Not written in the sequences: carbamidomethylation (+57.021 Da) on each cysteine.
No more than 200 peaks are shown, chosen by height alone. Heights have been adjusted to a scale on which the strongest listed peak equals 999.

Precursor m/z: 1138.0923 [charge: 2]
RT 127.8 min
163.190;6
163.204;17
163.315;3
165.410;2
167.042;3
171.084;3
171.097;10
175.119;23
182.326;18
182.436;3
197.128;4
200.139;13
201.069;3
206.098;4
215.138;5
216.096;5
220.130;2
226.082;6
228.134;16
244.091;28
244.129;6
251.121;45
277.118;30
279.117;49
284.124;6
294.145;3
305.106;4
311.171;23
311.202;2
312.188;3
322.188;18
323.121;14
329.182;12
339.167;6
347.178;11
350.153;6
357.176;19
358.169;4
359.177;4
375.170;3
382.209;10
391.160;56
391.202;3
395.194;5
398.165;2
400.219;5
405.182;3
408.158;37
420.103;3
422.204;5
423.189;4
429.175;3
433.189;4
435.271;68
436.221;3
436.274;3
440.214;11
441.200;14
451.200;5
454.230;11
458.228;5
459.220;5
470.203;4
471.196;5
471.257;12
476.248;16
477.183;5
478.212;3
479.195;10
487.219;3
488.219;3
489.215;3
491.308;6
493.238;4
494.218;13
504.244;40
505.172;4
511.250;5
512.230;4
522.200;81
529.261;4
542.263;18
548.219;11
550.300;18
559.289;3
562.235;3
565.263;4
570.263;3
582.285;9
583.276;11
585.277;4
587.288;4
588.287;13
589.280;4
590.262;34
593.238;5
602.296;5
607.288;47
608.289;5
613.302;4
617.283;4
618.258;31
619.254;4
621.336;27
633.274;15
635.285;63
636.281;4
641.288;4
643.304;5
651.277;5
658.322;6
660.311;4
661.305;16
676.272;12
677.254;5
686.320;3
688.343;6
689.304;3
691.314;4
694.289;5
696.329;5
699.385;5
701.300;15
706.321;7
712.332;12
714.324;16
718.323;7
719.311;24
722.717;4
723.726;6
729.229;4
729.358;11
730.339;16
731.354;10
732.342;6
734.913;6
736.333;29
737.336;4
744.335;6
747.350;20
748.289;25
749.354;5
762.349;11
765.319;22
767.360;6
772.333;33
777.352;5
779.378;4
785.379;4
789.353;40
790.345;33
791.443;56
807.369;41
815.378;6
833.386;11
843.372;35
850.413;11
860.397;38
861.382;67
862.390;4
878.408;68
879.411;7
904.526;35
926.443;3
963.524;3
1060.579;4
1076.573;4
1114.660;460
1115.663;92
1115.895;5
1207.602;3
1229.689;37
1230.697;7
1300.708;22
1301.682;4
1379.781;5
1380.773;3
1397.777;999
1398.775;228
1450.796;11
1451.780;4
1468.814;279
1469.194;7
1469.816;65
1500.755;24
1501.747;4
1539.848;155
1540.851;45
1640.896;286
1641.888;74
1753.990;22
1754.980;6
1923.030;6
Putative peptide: MFENITAAPADPILGLADLFR (99%)
Mods: none
Chemical formula: C104H163N25O30S
Monoisotopic mass: 2274.1718 Da
Bonds covered: 16 of 20
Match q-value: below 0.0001
Protein: Aspartate aminotransferase (aspC, P00509)
Location: 1-21
Peak assignments:
m/z 175.119: y1
m/z 197.128: int. IT-H2O
m/z 200.139: int. NI-CO
m/z 215.138: int. IT
m/z 216.096: int. EN-CO
m/z 226.082: int. EN-H2O
m/z 228.134: int. NI
m/z 244.091: int. EN
m/z 244.129: int. TAA
m/z 251.121: a2
m/z 277.118: int. FE
m/z 279.117: b2
m/z 284.124: int. PAD
m/z 311.171: int. AAPA
m/z 322.188: y2
m/z 329.182: int. NIT
m/z 339.167: int. ENI-H2O
m/z 357.176: int. ENI
m/z 391.160: int. FEN
m/z 400.219: int. NITA
m/z 408.158: b3
m/z 435.271: y3
m/z 436.274: y3 isotope
m/z 458.228: int. ENIT
m/z 504.244: int. FENI
m/z 505.172: b4-NH3
m/z 522.200: b4
m/z 550.300: y4
m/z 607.288: a5
m/z 608.289: a5 isotope
m/z 618.258: b5-NH3
m/z 621.336: y5
m/z 635.285: b5
m/z 718.323: b6-H2O
m/z 719.311: b6-NH3
m/z 734.913: y14++
m/z 736.333: b6
m/z 737.336: b6 isotope
m/z 779.378: a7
m/z 789.353: b7-H2O
m/z 790.345: b7-NH3
m/z 791.443: y7
m/z 807.369: b7
m/z 850.413: a8
m/z 860.397: b8-H2O
m/z 861.382: b8-NH3
m/z 862.390: b8-NH3 isotope
m/z 878.408: b8
m/z 879.411: b8 isotope
m/z 904.526: y8
m/z 1114.660: y10
m/z 1115.663: y10 isotope
m/z 1229.689: y11
m/z 1230.697: y11 isotope
m/z 1397.777: y13
m/z 1398.775: y13 isotope
m/z 1450.796: y14-H2O
m/z 1451.780: y14-NH3
m/z 1468.814: y14
m/z 1469.816: y14 isotope
m/z 1539.848: y15
m/z 1540.851: y15 isotope
m/z 1640.896: y16
m/z 1641.888: y16 isotope
m/z 1753.990: y17
m/z 1754.980: y17 isotope

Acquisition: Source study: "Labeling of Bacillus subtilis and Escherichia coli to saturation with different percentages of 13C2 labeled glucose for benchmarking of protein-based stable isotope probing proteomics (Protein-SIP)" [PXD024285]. Organisms in this study: Escherichia coli and Bacillus subtilis subsp. subtilis 6051-HGW. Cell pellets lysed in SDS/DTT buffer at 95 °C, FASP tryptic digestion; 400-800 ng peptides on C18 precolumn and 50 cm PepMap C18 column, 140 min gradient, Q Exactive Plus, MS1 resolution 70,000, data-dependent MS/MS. The sample: strain: K12; material: cells; medium: M9 minimal medium with glucose; treatment: glucose-2-13C labeling; dose: 0% 13C2 glucose (natural abundance). enzyme=trypsin. Acquired on Q Exactive Plus with HCD.